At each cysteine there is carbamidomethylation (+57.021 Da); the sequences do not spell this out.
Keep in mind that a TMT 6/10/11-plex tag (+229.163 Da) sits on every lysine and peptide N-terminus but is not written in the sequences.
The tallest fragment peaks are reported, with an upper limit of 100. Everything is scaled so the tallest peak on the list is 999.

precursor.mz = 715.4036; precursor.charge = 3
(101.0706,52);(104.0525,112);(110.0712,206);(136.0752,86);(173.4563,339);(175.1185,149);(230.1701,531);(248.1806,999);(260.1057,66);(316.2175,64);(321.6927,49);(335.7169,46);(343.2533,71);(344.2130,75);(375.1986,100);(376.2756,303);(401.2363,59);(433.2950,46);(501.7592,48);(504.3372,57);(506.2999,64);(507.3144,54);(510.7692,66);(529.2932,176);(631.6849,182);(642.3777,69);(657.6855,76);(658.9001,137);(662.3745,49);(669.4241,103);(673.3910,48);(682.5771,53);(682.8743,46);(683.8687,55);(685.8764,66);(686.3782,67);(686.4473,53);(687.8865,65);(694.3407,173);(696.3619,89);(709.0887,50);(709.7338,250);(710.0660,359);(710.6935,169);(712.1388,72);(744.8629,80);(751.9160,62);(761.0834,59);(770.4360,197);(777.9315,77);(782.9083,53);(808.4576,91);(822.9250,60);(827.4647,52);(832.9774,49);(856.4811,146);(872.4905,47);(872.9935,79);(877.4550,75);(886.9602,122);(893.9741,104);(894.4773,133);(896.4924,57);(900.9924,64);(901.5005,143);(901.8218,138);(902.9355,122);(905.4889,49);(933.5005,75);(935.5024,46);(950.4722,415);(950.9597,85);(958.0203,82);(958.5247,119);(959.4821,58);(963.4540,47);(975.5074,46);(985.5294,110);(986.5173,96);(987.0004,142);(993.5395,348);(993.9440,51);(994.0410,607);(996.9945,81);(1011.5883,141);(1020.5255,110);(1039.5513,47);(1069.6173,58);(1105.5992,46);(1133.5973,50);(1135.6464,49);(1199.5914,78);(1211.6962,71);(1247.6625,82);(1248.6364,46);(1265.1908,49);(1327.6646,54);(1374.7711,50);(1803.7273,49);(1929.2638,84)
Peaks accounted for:
| m/z | ion |
|---|---|
| 376.2756 | y_1 +K |
| 686.4473 | y_4 +PGR |
| 1011.5883 | y_8 |
| 506.2999 | y_8^2+ |
| 1211.6962 | y_10 +SI |
| 1374.7711 | y_11 +Y |
| 687.8865 | y_11^2+ |
| 751.9160 | y_12^2+ +Q |
| 808.4576 | y_13^2+ +I |
| 872.4905 | y_14^2+ +Q |
| 900.9924 | y_15^2+ +G |
| 344.2130 | b_1 +N |
| 401.2363 | b_2 +G |
| 529.2932 | b_3 +Q |
| 642.3777 | b_4 +I |
| 770.4360 | b_5 +Q |
| 933.5005 | b_6 +Y |
| 1020.5255 | b_7 +S |
| 1247.6625 | b_10 +IGG |
| 669.4241 | y_4-NH3 |
| 316.2175 | a_1 |
| 709.7338 | precursor-NH3^3+ |
| 101.0706 | immonium Q |
| 136.0752 | immonium Y |
| 230.1701 | tag ion |
| 710.0660 | precursor-NH3^3+ M+1 |
| 872.9935 | y_14^2+ M+1 |
Candidate sequences: {"NGQIQYSIGGPNPGRK": "99%"}
Modifications: only the fixed ones | Molecular formula: C88[13C]8H156N26[15N]2O27 | Calculated mass: 2143.1904 Da | Cleavages seen: 11 of 15 | Species: Homo sapiens | Measured neutral mass: 2143.189 Da | Residues the ladder does not order: P11-N12, P13-R15

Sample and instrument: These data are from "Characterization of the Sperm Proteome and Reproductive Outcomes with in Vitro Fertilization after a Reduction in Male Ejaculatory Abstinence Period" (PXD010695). The sample derives from Homo sapiens. The sample: material: sperm from semen; clinical group: normal. Cleavage enzyme: trypsin. Run on Orbitrap Fusion, fragmented with HCD.